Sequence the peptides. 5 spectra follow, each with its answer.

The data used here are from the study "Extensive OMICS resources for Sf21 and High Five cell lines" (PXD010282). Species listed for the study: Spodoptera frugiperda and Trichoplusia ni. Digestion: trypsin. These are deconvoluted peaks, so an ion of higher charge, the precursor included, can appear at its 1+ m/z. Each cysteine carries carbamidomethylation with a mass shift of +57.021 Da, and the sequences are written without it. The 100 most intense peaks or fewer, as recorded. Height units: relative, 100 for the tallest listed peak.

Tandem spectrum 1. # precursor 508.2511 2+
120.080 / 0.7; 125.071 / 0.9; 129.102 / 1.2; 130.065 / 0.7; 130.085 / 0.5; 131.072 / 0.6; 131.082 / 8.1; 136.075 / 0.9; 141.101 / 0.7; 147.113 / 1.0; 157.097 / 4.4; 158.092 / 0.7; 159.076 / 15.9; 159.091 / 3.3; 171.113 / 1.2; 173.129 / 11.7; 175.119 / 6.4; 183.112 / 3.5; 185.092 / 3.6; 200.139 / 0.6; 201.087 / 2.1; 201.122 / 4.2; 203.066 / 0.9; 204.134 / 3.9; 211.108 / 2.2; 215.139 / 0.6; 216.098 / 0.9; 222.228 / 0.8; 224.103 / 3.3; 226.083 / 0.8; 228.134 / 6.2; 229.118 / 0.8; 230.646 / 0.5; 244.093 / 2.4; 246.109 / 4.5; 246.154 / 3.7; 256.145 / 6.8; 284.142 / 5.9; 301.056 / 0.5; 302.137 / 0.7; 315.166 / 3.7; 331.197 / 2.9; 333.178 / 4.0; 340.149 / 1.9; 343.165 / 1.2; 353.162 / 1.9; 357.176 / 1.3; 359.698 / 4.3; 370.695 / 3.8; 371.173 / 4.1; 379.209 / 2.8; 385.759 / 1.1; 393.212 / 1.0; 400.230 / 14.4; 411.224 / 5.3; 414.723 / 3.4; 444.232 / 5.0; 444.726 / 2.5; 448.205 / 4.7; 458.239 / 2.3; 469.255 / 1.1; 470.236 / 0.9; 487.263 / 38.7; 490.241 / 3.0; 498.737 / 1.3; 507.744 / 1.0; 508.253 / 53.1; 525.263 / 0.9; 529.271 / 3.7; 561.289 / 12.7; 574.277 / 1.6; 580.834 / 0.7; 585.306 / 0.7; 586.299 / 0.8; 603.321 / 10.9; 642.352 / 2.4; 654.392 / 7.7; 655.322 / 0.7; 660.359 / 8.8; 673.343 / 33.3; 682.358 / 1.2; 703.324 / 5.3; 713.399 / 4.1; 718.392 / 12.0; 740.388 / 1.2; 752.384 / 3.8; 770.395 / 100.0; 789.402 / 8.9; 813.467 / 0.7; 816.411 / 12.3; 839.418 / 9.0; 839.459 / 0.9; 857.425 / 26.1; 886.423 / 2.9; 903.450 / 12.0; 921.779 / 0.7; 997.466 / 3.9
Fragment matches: a2 at 131.082, SP-CO internal at 157.097, y1-NH3 at 158.092, b2 at 159.076, W immonium at 159.091, y1 at 175.119, SP internal at 185.092, b3 at 246.109, PW-CO internal at 256.145, PW internal at 284.142, a4 at 315.166, b4 at 343.165, SPW-H2O internal at 353.162, SPW internal at 371.173, y3 at 400.230, y4-H2O at 469.255, y4-NH3 at 470.236, y4 at 487.263, prec++ at 508.253, y5 at 673.343, y6-H2O at 752.384, y6 at 770.395, y7-H2O at 839.418, y7 at 857.425
Suggested sequence: SASPWSPQR
Estimated confidence: 0.99
PTMs: none | Formula: C44H66N14O14 | Share of listed intensity explained: 61% | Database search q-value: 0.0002

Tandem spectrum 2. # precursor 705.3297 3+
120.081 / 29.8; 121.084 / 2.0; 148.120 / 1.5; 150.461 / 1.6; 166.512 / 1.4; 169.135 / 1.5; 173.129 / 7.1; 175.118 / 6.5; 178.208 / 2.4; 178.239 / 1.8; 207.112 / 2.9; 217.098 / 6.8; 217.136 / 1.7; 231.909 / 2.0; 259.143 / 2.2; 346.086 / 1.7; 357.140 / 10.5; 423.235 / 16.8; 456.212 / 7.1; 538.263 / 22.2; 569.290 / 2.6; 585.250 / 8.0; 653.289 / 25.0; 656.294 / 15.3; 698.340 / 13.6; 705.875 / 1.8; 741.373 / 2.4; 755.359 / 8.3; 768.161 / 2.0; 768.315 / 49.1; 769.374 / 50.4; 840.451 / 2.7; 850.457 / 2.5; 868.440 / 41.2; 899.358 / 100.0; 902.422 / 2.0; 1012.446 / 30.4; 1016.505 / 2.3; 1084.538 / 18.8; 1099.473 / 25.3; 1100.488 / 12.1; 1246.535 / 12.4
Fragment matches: F immonium at 120.081, F immonium isotope at 121.084, y1 at 175.118, y2-NH3 at 259.143, DDD internal at 346.086, PSGD internal at 357.140, y3 at 423.235, PSGDV internal at 456.212, y4 at 538.263, b6 at 569.290, PSGDVE internal at 585.250, y5 at 653.289, b7 at 698.340, a8 at 741.373, y6 at 768.315, b8 at 769.374, a9 at 840.451, b9 at 868.440, y7 at 899.358, y8 at 1012.446, b11-H2O at 1084.538, y9 at 1099.473, y10 at 1246.535
Suggested sequence: LPSGDVEAVFSLMDDDFTR
Estimated confidence: 0.99
PTMs: none | Formula: C92H140N22O33S | Share of listed intensity explained: 86% | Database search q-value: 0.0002

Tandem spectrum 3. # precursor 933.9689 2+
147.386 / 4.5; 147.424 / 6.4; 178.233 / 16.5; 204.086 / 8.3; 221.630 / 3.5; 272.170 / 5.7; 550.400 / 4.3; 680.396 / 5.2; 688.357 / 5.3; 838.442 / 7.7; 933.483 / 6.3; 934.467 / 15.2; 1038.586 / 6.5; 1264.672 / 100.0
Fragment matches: y2 at 272.170, y6 at 680.396, y13-NH3++ at 688.357, y8 at 838.442, y10 at 1038.586, y12 at 1264.672
Suggested sequence: TSQGTQPESLASHASLPR
Estimated confidence: 0.90
PTMs: none | Formula: C77H127N25O29 | Share of listed intensity explained: 67% | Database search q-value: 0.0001

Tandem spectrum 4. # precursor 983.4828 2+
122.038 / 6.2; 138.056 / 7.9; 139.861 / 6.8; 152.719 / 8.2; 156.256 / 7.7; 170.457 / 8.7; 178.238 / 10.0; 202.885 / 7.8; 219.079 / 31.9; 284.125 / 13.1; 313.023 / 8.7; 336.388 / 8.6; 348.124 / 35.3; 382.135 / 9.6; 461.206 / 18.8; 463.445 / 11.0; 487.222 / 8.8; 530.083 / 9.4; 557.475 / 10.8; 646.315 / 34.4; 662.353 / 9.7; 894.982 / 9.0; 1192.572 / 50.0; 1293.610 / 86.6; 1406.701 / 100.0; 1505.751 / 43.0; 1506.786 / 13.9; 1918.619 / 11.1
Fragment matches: b2 at 219.079, b3-CH4SO at 284.125, b3 at 348.124, b4 at 461.206, y4-NH3 at 487.222, y6 at 646.315, y11 at 1192.572, y12 at 1293.610, y13 at 1406.701, y14 at 1505.751
Suggested sequence: AM[+15.9949]EIVLTGNFIDAAEAER
Estimated confidence: 0.90
PTMs: oxidation on M2 | Formula: C84H136N22O30S | Share of listed intensity explained: 72% | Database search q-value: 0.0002

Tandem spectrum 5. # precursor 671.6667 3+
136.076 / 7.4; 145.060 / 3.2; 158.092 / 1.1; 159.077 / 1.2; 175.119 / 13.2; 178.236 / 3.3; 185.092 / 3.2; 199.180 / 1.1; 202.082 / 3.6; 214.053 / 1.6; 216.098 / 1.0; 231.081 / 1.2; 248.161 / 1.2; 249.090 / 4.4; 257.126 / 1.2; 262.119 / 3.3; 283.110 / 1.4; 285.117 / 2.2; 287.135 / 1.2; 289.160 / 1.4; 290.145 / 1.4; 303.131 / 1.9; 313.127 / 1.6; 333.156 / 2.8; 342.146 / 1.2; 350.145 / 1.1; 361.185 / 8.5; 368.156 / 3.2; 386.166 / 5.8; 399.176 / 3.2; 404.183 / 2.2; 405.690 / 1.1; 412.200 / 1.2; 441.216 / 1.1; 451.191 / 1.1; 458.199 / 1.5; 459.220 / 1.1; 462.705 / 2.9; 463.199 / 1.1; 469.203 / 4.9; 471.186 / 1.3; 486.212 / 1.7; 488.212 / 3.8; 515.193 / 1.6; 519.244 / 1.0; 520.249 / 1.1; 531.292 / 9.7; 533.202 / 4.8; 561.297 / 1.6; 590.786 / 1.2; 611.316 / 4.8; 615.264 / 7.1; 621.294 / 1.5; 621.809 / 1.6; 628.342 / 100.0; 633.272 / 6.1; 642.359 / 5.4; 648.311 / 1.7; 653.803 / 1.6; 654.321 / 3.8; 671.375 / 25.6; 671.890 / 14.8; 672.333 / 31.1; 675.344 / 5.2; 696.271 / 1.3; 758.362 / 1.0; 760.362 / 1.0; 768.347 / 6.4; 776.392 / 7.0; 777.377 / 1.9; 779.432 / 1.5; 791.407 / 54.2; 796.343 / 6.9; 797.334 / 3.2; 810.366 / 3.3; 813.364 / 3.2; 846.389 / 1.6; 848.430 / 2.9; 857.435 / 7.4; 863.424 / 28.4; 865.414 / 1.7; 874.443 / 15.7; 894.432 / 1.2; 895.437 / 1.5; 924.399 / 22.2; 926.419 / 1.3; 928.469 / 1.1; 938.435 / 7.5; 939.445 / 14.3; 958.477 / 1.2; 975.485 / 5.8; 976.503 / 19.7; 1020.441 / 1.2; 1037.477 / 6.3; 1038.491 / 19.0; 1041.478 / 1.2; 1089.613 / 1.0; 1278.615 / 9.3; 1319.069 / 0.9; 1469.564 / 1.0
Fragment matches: Y immonium at 136.076, y2 at 248.161, b2 at 262.119, STN-H2O internal at 285.117, STN internal at 303.131, b3 at 399.176, b7++ at 462.705, b4 at 486.212, b8++ at 519.244, y5 at 561.297, b5-H2O at 615.264, b5 at 633.272, y6 at 675.344, a6 at 768.347, y7 at 776.392, b6 at 796.343, y8-NH3 at 846.389, y8 at 863.424, b7 at 924.399, y9-H2O at 958.477, y9 at 976.503, b8-NH3 at 1020.441, b8 at 1037.477
Suggested sequence: NFHSFYQLLSTNNAQTK
Estimated confidence: 0.99
PTMs: none | Formula: C90H133N25O28 | Share of listed intensity explained: 24% | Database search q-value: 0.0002